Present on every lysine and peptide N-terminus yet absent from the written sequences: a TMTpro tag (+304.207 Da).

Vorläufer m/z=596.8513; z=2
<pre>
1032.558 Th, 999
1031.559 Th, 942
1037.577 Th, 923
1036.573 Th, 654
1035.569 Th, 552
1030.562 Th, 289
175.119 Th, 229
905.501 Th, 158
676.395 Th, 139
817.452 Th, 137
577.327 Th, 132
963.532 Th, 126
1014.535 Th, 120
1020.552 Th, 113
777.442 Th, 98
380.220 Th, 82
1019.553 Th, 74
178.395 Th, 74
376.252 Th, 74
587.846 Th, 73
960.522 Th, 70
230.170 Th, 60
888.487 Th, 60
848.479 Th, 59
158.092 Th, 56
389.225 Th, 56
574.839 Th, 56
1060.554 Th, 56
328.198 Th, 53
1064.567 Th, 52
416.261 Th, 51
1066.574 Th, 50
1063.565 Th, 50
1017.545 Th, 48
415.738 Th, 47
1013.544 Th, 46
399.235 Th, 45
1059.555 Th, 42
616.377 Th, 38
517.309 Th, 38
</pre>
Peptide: ASNVTAGLR
Reliability: 0.99
Modifications: only the fixed ones; Precursor mass error: -1.3 ppm; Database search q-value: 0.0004; Protein: Transcription initiation factor TFIID subunit 4 (TAF4, P50105); Position in protein: 300-308; Taxon: Saccharomyces cerevisiae; Measured neutral mass: 1191.688 Da; Order taken from the database: S2-N3
Annotated peaks:
- y1, 175.119
- b7, 905.501
- b4, 676.395
- y8, 817.452
- b3, 577.327
- b5, 777.442
- b1, 376.252
- prec-H2O²⁺, 587.846
- b6, 848.479
- y1-NH3, 158.092
- y3-NH3, 328.198
- y4, 416.261
- y4-NH3, 399.235
- y6, 616.377
- y5, 517.309

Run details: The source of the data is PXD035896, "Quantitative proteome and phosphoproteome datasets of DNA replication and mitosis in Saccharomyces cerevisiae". Sample origin: Saccharomyces cerevisiae. The study profiles proteome and phosphoproteome changes during S-phase progression and mitotic arrest in budding yeast. Triplicate cultures were synchronized in G1 with alpha factor and released into fresh medium (harvested at 30 and 40 min, early and late S-phase) or into nocodazole (harvested at 90 min, mitotic arrest). Samples were multiplexed with TMT isobaric tags. Sample conditions: strain: W303; material: cells; genotype: wild type; medium: YEPD (yeast extract, peptone, glucose); method: TMT isobaric labelling. Enzymatic digestion was performed using trypsin. Fragmentation type: HCD.